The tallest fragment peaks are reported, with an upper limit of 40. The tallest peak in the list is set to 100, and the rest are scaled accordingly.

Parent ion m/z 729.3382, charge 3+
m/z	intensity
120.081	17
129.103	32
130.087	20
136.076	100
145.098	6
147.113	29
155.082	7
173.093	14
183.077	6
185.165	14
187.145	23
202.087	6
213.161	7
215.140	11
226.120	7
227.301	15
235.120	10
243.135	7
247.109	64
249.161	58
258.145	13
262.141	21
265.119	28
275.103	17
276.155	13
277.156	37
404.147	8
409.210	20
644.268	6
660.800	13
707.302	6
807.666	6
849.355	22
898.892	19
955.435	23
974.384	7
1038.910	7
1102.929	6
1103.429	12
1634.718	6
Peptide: YLIVFDDVRENDNW[Oxidation]DEK (40%)
Neutral mass: 2184.993 Da
Annotation:
120.081	17	immonium F
129.103	32	y1-H2O
130.087	20	y1-NH3
136.076	100	immonium Y
145.098	6	?
147.113	29	y1
155.082	7	?
173.093	14	?
183.077	6	?
185.165	14	int IV-CO
187.145	23	?
202.087	6	?
213.161	7	int IV
215.140	11	?
226.120	7	?
227.301	15	?
235.120	10	?
243.135	7	?
247.109	64	?
249.161	58	a2
258.145	13	y2-H2O
262.141	21	?
265.119	28	?
275.103	17	?
276.155	13	y2
277.156	37	b2
404.147	8	?
409.210	20	?
644.268	6	?
660.800	13	y10²⁺
707.302	6	y5
807.666	6	?
849.355	22	y13²⁺
898.892	19	y14²⁺
955.435	23	y15²⁺
974.384	7	?
1038.910	7	?
1102.929	6	?
1103.429	12	?
1634.718	6	?

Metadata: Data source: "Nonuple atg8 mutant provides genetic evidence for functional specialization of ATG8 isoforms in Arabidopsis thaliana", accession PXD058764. The analysed material came from Arabidopsis thaliana. Conditions of this sample: strain: Col-0; material: seedlings, 7-day-old; extract: streptavidin pull-down of biotinylated proteins, on-bead trypsin digest. The proteins had been digested by trypsin. The fragmentation method was HCD, and the measurements were made on Orbitrap Exploris 480.